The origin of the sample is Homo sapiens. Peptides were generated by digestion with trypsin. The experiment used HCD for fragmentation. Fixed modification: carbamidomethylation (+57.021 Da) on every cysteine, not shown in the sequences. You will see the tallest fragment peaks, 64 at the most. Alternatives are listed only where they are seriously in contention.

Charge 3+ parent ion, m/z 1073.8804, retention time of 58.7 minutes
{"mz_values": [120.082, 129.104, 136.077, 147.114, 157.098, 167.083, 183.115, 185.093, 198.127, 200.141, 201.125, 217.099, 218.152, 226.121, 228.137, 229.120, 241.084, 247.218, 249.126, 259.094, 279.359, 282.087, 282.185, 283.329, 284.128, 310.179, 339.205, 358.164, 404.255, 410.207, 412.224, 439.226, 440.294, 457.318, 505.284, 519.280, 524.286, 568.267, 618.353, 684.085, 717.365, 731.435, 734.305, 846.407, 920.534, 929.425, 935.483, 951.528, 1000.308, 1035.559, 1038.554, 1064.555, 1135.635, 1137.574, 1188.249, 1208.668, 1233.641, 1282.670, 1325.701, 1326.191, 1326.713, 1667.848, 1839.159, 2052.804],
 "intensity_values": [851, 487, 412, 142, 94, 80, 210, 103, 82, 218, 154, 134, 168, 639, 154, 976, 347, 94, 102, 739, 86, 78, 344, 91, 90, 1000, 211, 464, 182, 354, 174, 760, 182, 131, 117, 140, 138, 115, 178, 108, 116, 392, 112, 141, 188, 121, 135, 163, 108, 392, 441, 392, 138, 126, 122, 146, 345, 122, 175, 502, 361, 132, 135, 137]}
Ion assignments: 147.114 -> y1, 218.152 -> y2, 404.255 -> y4, 519.280 -> y5, 618.353 -> y6, 731.435 -> y7, 951.528 -> y9, 1038.554 -> y10, 1208.668 -> y12, 129.104 -> y1-H2O, 200.141 -> y2-H2O, 201.125 -> y2-NH3, 440.294 -> int(NVLI), 120.082 -> F immonium, 136.077 -> Y immonium
Peptide: [Acetyl]-PSNVLINKEGHVKMCDFGISGYLVDSVAK
ID confidence: 85%
Not ruled out: another sequence or form 15%
Mods: acetylation on the N-terminus; Monoisotopic mass: 3218.6104 Da; Precursor error: +2.8 ppm; Explained intensity: 26%; Backbone bonds with an ion: 9 of 28